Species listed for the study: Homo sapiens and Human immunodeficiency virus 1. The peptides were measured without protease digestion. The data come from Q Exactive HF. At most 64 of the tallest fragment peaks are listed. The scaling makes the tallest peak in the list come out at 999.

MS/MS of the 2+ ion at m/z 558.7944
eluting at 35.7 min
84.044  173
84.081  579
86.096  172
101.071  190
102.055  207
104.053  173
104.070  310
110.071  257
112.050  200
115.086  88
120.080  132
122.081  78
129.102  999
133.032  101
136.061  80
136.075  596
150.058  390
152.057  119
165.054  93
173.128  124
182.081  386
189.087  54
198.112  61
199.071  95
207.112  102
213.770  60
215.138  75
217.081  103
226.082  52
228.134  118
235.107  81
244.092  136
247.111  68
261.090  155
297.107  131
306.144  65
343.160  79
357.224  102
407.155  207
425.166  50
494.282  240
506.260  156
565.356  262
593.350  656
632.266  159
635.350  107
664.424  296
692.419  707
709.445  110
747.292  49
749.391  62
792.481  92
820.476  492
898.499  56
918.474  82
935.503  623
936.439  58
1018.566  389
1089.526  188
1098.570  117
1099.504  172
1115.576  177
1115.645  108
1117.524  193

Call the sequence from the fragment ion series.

A neutral mass of 1115.574 Da follows from the precursor at m/z 558.7944 with charge 2+.

y series, C-terminal end first, starting from the mass of water plus a proton (19.018):
y1 182.081: +163.063 = Y
y2 297.107: +115.026 = D
y3 425.166: +128.059 = Q
Between the last y ion and the whole peptide (MH+): 691.42 = a gap of unknown composition

b series, read from the N-terminus, beginning at a proton (1.007):
b ion 357.224: +356.217 = a gap of unknown composition
b ion 494.282: +137.058 = H
b ion 593.350: +99.068 = V
b ion 692.419: +99.069 = V
b ion 820.476: +128.057 = Q
b ion 935.503: +115.027 = D
Mass difference, last b ion to MH+ minus H2O: 163.07 = Y

Together the steps give [356.217 Da]HVVQDY, with each open stretch written as its mass.

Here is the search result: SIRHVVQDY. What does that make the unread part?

SIR weighs 356.217, for the gap of 356.217.
Calculated mass 1115.572 Da; observed 1115.574 Da.

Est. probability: 99%
Matched peaks:
182.081 → y1
297.107 → y2
425.166 → y3
357.224 → b3
494.282 → b4
593.350 → b5
692.419 → b6
820.476 → b7
935.503 → b8
407.155 → y3-H2O
918.474 → b8-NH3
173.128 → a2
565.356 → a5
664.424 → a6
792.481 → a7
343.160 → int VQD
84.044 → Q-NH3 immonium
86.096 → L/I immonium
101.071 → Q immonium
110.071 → H immonium
136.075 → Y immonium